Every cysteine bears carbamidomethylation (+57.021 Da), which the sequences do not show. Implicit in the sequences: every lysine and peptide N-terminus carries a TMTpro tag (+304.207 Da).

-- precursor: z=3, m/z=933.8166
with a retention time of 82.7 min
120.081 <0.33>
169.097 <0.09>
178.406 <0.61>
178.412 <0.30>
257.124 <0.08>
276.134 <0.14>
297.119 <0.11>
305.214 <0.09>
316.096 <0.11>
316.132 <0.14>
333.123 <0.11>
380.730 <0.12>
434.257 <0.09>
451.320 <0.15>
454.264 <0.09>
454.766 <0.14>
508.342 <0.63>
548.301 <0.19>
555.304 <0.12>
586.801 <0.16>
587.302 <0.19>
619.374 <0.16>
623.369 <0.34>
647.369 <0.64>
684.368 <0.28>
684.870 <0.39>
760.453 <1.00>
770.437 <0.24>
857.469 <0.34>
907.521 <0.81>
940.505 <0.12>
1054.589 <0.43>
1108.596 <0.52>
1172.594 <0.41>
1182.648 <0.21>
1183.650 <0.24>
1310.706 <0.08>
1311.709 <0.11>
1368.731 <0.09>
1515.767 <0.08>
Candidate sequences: {"ENVIFFQQGM[Oxidation]LPAM[Oxidation]SFDGK": "confident, 99%"}
Modified residues: oxidation on M10 and oxidation on M14
Chemical formula: C114[13C]14H197N25[15N]4O36S2
Calculated monoisotopic mass: 2798.4269 Da
Intensity explained: 77%
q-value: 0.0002
Source protein: UDP-N-acetylhexosamine pyrophosphorylase (UAP1, Q16222)
Protein positions: 189-207
Assignments: {"imm F": 120.081, "internal PA": 169.097, "internal QQ": 257.124, "internal FQ": 276.134, "cleaved tag": 305.214, "internal PAM[Oxidation]": 316.132, "internal QGM[Oxidation]": 333.123, "b1": 434.257, "y1": 451.320, "y2": 508.342, "b2": 548.301, "y8(2+)": 586.801, "y8(2+)+i": 587.302, "a3": 619.374, "y3": 623.369, "b3": 647.369, "b4": 760.453, "y4": 770.437, "y5": 857.469, "b5": 907.521, "y6-CH4SO": 940.505, "b6": 1054.589, "y8-CH4SO": 1108.596, "y8": 1172.594, "b7": 1182.648, "b7+i": 1183.650, "b8": 1310.706, "b8+i": 1311.709}

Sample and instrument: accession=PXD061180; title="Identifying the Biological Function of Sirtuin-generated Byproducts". The sample material stems from Homo sapiens. The sample was digested using trypsin. Acquired on Orbitrap Fusion Lumos with HCD.